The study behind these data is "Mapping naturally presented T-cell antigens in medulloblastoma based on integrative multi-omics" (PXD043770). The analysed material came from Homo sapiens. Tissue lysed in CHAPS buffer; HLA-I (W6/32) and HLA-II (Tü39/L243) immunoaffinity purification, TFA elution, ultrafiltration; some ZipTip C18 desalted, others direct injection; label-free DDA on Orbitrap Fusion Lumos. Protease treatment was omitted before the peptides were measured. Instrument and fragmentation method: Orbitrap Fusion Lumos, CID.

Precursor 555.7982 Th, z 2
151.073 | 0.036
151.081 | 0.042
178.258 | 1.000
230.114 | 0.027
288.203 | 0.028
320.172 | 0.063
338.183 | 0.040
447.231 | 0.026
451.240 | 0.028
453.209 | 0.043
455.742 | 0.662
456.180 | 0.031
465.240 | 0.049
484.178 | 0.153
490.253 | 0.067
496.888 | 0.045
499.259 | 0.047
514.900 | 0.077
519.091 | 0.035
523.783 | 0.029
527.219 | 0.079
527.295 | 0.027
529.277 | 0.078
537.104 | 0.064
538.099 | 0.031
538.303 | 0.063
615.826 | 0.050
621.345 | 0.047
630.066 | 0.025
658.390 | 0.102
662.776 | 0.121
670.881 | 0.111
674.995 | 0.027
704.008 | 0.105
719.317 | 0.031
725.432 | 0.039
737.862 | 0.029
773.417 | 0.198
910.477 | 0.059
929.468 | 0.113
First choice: SLHDLQERL, probability 0.75; alternatively SIHDLEQRI, probability 0.20
Another sequence also explains some of the peaks.
Observed mass: 1109.582 Da
Matched peaks under the best match: {"y2+": 288.20, "y5+": 658.39, "y6+": 773.42, "y7+": 910.48, "y7++": 455.74, "b3+": 338.18, "b4+": 453.21, "b8++": 490.25, "y4-H2O+": 527.30, "y7-NH3++": 447.23, "b3-H2O+": 320.17}